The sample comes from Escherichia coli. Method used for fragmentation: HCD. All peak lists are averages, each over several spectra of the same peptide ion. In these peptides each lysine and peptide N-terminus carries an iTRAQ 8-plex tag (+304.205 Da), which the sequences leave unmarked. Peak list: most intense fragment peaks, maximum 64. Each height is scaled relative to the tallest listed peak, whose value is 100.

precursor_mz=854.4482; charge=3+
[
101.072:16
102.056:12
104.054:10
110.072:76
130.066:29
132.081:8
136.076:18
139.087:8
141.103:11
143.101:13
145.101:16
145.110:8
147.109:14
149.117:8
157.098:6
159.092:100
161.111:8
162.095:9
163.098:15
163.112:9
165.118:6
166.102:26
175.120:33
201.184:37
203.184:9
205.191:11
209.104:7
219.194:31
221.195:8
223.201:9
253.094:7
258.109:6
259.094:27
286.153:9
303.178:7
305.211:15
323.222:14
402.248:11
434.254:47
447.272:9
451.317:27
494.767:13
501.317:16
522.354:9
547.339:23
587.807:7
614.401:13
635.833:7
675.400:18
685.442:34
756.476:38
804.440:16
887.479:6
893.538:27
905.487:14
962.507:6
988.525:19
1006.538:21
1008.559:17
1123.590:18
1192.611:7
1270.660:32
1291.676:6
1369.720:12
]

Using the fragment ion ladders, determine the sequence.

The neutral mass calculated from the precursor m/z 854.4482 and charge 3+ is 2560.323 Da.

y series | from C-terminus | start H2O + H+ (19.018):
y1 175.120: +156.102 = R
y2 303.178: +128.058 = Q
y3 402.248: +99.070 = V
y4 501.317: +99.069 = V
y5 614.401: +113.084 = L/I
y6 685.442: +71.041 = A
y7 756.476: +71.034 = A
y8 893.538: +137.062 = H
y9 1008.559: +115.021 = D
y10 1123.590: +115.031 = D
y11 1270.660: +147.070 = F
y12 1369.720: +99.060 = V
Spacing between the final y ion and MH+: 1191.61 = an unread stretch

Series: b; read from: N-terminus; start: a proton (1.007):
b1 434.254: +433.247 = E with the terminal +304.21
b2 547.339: +113.085 = L/I
b3 675.400: +128.061 = Q
b4 804.440: +129.040 = E
b5 905.487: +101.047 = T
b6 1006.538: +101.051 = T
b7 1192.611: +186.073 = W
b8 1291.676: +99.065 = V

The assignment is EIQETTWVFDDHAAIVVQR, and calculation gives its mass as 2560.323 Da. Caveat: nothing in these steps tells L from I.

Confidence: 99%
Fragment ions: 101.072 (Imm-Q); 102.056 (Imm-E); 110.072 (Imm-H); 159.092 (Imm-W); 175.120 (y1); 209.104 (int. HA); 253.094 (int. DH); 258.109 (int. QE); 286.153 (y2-NH3); 303.178 (y2); 305.211 (whole tag); 402.248 (y3); 434.254 (b1); 447.272 (y8++); 501.317 (y4); 547.339 (b2); 614.401 (y5); 635.833 (y11++); 675.400 (b3); 685.442 (y6); 756.476 (y7); 804.440 (b4); 887.479 (b5-H2O); 893.538 (y8); 905.487 (b5); 988.525 (b6-H2O); 1006.538 (b6); 1008.559 (y9); 1123.590 (y10); 1192.611 (b7); 1270.660 (y11); 1291.676 (b8); 1369.720 (y12)